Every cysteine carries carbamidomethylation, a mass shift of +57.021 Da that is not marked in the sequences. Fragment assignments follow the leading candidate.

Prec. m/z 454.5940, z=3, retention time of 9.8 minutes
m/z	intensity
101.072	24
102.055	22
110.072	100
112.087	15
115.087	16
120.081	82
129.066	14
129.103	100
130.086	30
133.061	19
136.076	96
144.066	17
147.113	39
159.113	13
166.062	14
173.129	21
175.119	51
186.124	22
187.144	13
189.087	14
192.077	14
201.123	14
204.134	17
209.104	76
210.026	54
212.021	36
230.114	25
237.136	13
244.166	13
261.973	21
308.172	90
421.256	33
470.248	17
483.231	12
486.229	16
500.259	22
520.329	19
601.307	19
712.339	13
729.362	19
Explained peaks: y1 +N (133.061) | y2 +P (230.114) | y4 +NR (500.259) | y5 +T (601.307) | y7 +GA (729.362) | b2 +AH (209.104) | b3 +V (308.172) | b4 +I (421.256) | b5 +V (520.329) | y4-NH3 (483.231) | y7-NH3 (712.339) | H immonium (110.072) | R-NH3 immonium (112.087)
Peptide candidates:
  AHVIVIGATNRPN	99%
Mods: none; Chemical formula: C59H100N20O17; Theoretical neutral mass: 1360.7575 Da; Error: +1.9 ppm; Intensity explained: 37%; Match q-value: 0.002; Order taken from the database: A1-H2, G7-A8, N10-R11

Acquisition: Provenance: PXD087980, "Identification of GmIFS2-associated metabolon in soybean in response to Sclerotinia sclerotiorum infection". The sample material stems from Glycine max. Recorded for this sample: strain: Williams 82; material: stem; genotype: GmIFS2-YFP transgenic; treatment: Sclerotinia sclerotiorum infection; extract: anti-GFP co-immunoprecipitation. Proteins were digested with trypsin. The measurements were made on Q Exactive.